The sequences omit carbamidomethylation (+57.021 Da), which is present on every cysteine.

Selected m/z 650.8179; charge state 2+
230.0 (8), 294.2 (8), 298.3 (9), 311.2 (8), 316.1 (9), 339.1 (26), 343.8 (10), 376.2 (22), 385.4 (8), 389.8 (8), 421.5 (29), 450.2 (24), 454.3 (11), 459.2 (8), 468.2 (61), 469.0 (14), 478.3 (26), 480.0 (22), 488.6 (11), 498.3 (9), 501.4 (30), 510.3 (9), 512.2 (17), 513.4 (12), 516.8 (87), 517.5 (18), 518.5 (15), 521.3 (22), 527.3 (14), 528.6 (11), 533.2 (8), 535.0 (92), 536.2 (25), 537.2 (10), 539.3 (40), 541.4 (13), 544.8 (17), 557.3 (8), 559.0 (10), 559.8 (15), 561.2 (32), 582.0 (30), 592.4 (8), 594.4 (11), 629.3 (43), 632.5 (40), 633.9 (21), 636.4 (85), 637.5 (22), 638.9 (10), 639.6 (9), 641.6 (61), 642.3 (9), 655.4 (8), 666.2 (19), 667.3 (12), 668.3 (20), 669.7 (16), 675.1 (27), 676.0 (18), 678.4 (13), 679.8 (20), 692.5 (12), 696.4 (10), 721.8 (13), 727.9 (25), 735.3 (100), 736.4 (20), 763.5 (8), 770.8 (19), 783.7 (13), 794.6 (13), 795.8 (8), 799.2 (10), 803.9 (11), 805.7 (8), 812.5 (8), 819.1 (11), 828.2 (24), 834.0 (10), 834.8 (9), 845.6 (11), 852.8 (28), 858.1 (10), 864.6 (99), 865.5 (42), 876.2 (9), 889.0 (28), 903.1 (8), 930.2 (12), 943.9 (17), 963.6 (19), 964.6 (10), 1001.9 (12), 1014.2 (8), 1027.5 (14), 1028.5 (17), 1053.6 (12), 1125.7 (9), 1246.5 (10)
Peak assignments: 339.1 b4-H3PO4; 421.5 y3; 468.2 b5-H3PO4; 469.0 b5-H3PO4 isotope; 478.3 y4; 516.8 y10-H3PO4^2+; 594.4 y11^2+; 636.4 y6; 637.5 y6 isotope; 641.6 p-H2O^2+; 668.3 b7-H3PO4; 735.3 y7; 736.4 y7 isotope; 864.6 y8; 865.5 y8 isotope; 963.6 y9; 964.6 y9 isotope; 1027.5 b10; 1028.5 b11-H3PO4
Peptide call: LGS(+79.97)VEVTGGFVR [99%]
Modified residues: phosphorylation on S3 | Theoretical neutral mass: 1299.6224 Da | Cleavages seen: 8 of 11 | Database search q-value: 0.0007 | Neutral mass: 1299.621 Da

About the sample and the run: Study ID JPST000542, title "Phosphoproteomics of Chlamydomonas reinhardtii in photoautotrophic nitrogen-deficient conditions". Sample details: organism: Chlamydomonas reinhardtii; material: cells; genotype: wild type; medium: photoautotrophic, nitrogen-deficient, air with 5% CO2. Digestion of the proteins employed trypsin. Measured on LTQ Orbitrap. MS2 resolution: low (0.5 m/z tolerance).